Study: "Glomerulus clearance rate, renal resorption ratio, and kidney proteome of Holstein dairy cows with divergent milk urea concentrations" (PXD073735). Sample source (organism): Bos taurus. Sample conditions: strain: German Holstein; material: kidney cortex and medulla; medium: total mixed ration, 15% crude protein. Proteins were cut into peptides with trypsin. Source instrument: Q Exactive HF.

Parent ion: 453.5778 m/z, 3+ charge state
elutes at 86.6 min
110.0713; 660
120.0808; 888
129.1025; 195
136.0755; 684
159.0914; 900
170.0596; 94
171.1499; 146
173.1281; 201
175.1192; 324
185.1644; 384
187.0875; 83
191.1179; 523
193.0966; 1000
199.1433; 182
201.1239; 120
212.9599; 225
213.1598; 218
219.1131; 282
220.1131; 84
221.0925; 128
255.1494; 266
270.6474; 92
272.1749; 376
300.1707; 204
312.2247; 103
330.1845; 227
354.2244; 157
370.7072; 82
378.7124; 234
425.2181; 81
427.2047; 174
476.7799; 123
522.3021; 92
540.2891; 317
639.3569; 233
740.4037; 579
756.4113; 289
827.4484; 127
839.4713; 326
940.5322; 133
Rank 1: GYWLVTVLHDR
How sure: confident
Modified residues: none
Formula: C64H95N17O16
Precursor mass error: -2.0 ppm
Backbone bonds with an ion: 8 of 10
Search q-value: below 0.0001
From protein: Prolyl-tRNA synthetase associated domain-containing protein 1 (PRORSD1, A1A4Q2)
Ion assignments:
110.0713; 660 imm H
120.0808; 888 ?
129.1025; 195 ?
136.0755; 684 imm Y
159.0914; 900 imm W
170.0596; 94 ?
171.1499; 146 ?
173.1281; 201 internal-VT-CO
175.1192; 324 y1
185.1644; 384 internal-LV-CO
187.0875; 83 ?
191.1179; 523 ?
193.0966; 1000 a2
199.1433; 182 ?
201.1239; 120 internal-VT
212.9599; 225 ?
213.1598; 218 internal-LV
219.1131; 282 ?
220.1131; 84 ?
221.0925; 128 b2
255.1494; 266 ?
270.6474; 92 y4++
272.1749; 376 internal-WL-CO
300.1707; 204 internal-WL
312.2247; 103 ?
330.1845; 227 ?
354.2244; 157 ?
370.7072; 82 y6++
378.7124; 234 ?
425.2181; 81 ?
427.2047; 174 y3
476.7799; 123 y8++
522.3021; 92 ?
540.2891; 317 y4
639.3569; 233 y5
740.4037; 579 y6
756.4113; 289 ?
827.4484; 127 ?
839.4713; 326 y7
940.5322; 133 ?
Likely interfering peptide: AFVVLAPHFLSR (3+), giving b2 219.1131, y4 522.3021, y6 756.4113, y7 827.4484, y8 940.5322